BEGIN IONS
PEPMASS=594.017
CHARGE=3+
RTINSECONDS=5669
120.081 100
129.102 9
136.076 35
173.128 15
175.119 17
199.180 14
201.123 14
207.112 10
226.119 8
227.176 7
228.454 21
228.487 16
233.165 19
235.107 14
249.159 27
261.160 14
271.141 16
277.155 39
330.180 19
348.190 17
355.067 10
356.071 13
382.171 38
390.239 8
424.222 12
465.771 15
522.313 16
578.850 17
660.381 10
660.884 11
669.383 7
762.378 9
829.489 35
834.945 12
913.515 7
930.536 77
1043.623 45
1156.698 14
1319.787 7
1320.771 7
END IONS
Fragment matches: 175.119 y1+, 829.489 y7+, 930.536 y8+, 465.771 y8++, 1043.623 y9+, 522.313 y9++, 1156.698 y10+, 578.850 y10++, 660.381 y11++, 201.123 b2+, 348.190 b3+, 913.515 y8-NH3+, 330.180 b3-H2O+, 173.128 a2+, 199.180 LI-CO internal, 207.112 SF-CO internal, 227.176 LI internal, 233.165 FL-CO internal, 235.107 SF internal, 249.159 LY-CO internal, 261.160 FL internal, 277.155 LY internal, 390.239 LYL internal, 424.222 FLY internal, 120.081 imm(F), 136.076 imm(Y), 660.884 y11++ iso1
Likeliest peptide: LSFLYLITGNLEKLR
Match confidence: almost certain, 99%
Other candidates: none
Calculated monoisotopic mass: 1779.0295 Da
Intensity explained: 78%
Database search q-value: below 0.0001
Order taken from the database: L1-S2, G9-L14

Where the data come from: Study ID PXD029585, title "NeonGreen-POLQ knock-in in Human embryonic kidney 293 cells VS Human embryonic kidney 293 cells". The sample is from Homo sapiens. Conditions of this sample: strain: HEK-293T; material: nuclear extract; extract: mNeonGreen-Trap immunoprecipitation. The protein sample was treated with trypsin for digestion. Note that the data were acquired on Orbitrap Exploris 480 with HCD fragmentation.